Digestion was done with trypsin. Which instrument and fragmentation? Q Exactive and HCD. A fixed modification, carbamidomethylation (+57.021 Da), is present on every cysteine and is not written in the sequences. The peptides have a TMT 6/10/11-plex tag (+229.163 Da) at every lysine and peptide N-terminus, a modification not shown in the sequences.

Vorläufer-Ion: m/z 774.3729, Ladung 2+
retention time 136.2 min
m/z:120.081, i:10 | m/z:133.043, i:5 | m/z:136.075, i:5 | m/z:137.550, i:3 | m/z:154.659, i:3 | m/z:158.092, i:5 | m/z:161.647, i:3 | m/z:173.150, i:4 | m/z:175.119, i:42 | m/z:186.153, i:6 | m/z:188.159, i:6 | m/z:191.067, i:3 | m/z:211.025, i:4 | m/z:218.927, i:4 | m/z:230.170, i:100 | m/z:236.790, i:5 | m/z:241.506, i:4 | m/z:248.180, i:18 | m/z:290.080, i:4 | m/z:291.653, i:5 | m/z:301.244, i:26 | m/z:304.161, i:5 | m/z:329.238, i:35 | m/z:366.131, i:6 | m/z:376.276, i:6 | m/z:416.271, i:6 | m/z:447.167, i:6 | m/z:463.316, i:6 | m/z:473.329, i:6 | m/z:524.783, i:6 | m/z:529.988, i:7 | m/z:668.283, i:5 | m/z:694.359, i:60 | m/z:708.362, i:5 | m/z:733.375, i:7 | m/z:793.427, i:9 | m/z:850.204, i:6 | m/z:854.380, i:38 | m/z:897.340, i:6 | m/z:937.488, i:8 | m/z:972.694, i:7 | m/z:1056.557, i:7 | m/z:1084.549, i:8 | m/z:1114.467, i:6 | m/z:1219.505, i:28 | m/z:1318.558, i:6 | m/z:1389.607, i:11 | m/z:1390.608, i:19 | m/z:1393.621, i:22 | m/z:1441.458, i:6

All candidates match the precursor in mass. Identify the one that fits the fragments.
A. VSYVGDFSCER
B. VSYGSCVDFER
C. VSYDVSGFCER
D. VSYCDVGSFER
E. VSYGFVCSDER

VSYDVSGFCER (C).

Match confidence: 99%
Peak labels: 175.119 (y1), 304.161 (y2), 668.283 (y5), 854.380 (y7), 1219.505 (y10), 329.238 (b1), 416.271 (b2), 694.359 (b4), 793.427 (b5), 937.488 (b7), 1084.549 (b8), 158.092 (y1-NH3), 447.167 (y3-NH3), 1114.467 (y9-H2O), 301.244 (a1), 1056.557 (a8), 290.080 (CE internal), 366.131 (SYD internal), 120.081 (imm(F)), 133.043 (imm(C(cam))), 136.075 (imm(Y)), 230.170 (intact tag)